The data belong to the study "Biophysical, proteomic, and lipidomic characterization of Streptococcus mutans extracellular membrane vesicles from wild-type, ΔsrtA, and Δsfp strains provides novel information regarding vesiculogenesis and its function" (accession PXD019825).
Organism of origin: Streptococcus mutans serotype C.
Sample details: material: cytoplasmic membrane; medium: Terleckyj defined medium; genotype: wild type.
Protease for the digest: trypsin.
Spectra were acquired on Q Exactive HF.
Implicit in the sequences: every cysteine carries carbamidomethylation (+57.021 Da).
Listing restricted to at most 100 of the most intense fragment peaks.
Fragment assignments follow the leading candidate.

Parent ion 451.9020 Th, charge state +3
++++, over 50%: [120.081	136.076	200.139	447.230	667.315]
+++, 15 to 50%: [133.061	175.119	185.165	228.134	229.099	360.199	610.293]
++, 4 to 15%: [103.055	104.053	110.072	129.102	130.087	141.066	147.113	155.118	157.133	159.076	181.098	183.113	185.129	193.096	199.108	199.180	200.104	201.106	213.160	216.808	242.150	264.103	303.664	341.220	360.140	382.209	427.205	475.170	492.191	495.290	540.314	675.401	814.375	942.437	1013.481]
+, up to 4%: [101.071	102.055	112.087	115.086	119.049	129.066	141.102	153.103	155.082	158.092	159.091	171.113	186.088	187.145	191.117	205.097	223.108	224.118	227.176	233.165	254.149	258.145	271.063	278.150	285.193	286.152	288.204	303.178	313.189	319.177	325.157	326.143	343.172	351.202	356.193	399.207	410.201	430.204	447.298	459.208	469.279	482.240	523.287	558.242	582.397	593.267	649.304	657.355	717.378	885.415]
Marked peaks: y_1 at 175.119; y_2 at 303.178; y_3 at 360.199; y_4 at 447.230; y_4(2+) at 224.118; y_5 at 610.293; y_6 at 667.315; y_7 at 814.375; y_8 at 885.415; y_9 at 942.437; y_10 at 1013.481; b_2 at 228.134; b_3 at 341.220; b_5 at 469.279; b_6 at 540.314; y_1-NH3 at 158.092; y_2-NH3 at 286.152; y_3-NH3 at 343.172; y_4-NH3 at 430.204; y_5-NH3 at 593.267; y_6-H2O at 649.304; y_6-H2O(2+) at 325.157; b_6-NH3 at 523.287; a_2 at 200.139; int AG at 129.066; int IA-CO at 157.133; int IA at 185.129; int GQ at 186.088; int II-CO at 199.180; int AGA at 200.104; int FG at 205.097; int II at 227.176; int IAG at 242.150; int IAGA at 313.189; immonium Q at 101.071; immonium R-NH3 at 112.087; immonium F at 120.081; immonium Y at 136.076
Match: NIIAGAFGYSGQR (confidence 0.99)
Modified residues: none | Calculated monoisotopic mass: 1352.6837 Da | Error: +0.3 ppm | Share of listed intensity explained: 61% | Backbone bonds with an ion: 11 of 12 | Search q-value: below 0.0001 | From protein: NADP-dependent glyceraldehyde-3-phosphate dehydrogenase (gapN, Q59931) | Species: Streptococcus mutans | Neutral mass: 1352.684 Da